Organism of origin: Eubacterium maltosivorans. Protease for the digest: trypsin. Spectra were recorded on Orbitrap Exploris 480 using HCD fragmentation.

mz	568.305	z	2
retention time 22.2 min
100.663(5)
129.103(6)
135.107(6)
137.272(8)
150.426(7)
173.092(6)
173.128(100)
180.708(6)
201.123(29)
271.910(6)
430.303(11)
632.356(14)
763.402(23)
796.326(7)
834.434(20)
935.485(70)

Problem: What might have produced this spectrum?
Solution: TVTAMSDGILK [near certain, 99%]

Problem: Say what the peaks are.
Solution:
y4: 430.303
y6: 632.356
y7: 763.402
y8: 834.434
y9: 935.485
b2: 201.123
y1-H2O: 129.103
a2: 173.128
internal-TA: 173.092

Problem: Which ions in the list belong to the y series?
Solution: y4, y6, y7, y8 and y9.

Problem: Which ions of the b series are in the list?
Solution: b2.

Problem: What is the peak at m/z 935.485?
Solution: Peak m/z 935.485 -> y9: the last 9 residues (TAMSDGILK), charge 1+.